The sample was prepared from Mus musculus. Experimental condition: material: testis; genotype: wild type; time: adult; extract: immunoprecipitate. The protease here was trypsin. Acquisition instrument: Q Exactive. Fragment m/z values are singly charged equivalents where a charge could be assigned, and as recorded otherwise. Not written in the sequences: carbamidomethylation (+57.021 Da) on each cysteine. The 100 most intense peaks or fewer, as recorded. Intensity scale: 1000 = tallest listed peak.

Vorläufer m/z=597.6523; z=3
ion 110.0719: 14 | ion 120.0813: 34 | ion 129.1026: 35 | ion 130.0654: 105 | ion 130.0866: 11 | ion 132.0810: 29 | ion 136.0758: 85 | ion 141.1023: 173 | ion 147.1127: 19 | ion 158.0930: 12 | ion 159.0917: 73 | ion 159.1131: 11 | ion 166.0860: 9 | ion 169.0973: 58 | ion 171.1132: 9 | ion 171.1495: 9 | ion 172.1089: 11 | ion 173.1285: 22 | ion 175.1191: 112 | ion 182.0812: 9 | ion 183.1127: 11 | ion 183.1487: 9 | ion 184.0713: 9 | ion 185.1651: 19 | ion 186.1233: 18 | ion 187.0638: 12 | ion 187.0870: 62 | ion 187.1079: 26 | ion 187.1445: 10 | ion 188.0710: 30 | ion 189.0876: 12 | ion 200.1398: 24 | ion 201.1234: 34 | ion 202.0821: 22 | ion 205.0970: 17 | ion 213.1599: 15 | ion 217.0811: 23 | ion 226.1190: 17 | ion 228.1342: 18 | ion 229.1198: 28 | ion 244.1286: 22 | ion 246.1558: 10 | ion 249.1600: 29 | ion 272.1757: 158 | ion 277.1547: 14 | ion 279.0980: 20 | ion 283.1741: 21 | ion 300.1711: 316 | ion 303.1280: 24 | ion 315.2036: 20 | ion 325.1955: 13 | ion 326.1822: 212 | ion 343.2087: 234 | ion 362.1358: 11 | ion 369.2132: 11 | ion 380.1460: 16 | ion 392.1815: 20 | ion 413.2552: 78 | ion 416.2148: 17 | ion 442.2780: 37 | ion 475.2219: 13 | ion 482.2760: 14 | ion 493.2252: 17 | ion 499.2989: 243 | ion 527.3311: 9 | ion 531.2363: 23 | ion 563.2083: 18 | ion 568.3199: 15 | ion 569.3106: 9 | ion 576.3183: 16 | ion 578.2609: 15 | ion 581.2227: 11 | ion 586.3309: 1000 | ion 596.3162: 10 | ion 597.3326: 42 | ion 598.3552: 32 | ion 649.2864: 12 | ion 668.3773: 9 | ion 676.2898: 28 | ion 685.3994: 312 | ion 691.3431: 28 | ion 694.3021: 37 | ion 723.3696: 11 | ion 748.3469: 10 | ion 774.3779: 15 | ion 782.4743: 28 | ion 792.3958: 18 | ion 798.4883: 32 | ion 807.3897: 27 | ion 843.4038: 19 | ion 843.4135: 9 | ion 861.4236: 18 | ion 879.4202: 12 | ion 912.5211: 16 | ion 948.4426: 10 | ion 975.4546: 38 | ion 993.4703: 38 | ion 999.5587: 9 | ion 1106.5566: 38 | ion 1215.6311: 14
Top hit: LWIYDTSNLVSGVPAR
Assignment confidence: 99%
Modified residues: none | Molecular formula: C82H127N21O24 | Mass error: -0.7 ppm | Explained intensity: 80% | Backbone bonds with an ion: 14 of 15 | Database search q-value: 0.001 | Protein match: Immunoglobulin kappa variable 4-62 (Igkv4-62, A0A0G2JDW9) | Position in protein: 67-82 | Organism: Mus musculus | Neutral mass: 1789.935 Da | Residues whose order the peaks leave open: L1-W2
Annotation: immonium Y = 136.0758; internal-PA-CO = 141.1023; y1-NH3 = 158.0930; immonium W = 159.0917; internal-VS-CO = 159.1131; internal-PA = 169.0973; y3 2+ = 172.1089; y1 = 175.1191; internal-SN-H2O = 184.0713; internal-LV-CO = 185.1651; internal-VS = 187.1079; internal-TS = 189.0876; internal-NL-CO = 200.1398; internal-SN = 202.0821; internal-LV = 213.1599; internal-DT = 217.0811; internal-VSG-H2O = 226.1190; internal-NL = 228.1342; internal-VSG = 244.1286; y2 = 246.1558; internal-IY-CO = 249.1600; a2 = 272.1757; internal-IY = 277.1547; internal-YD = 279.0980; b2 = 300.1711; internal-TSN = 303.1280; y3-NH3 = 326.1822; y3 = 343.2087; internal-YDT-H2O = 362.1358; internal-YDT = 380.1460; internal-IYD = 392.1815; b3 = 413.2552; internal-TSNL = 416.2148; y4 = 442.2780; y5-NH3 = 482.2760; y5 = 499.2989; y6-H2O = 568.3199; y6-NH3 = 569.3106; b4 = 576.3183; internal-WIYD = 578.2609; y6 = 586.3309; y7-NH3 = 668.3773; y7 = 685.3994; b5 = 691.3431; b6-H2O = 774.3779; b6 = 792.3958; y8 = 798.4883; b7-H2O = 861.4236; b7 = 879.4202; y9 = 912.5211; b8-H2O = 975.4546; b8 = 993.4703; y10 = 999.5587; b9 = 1106.5566; y12 = 1215.6311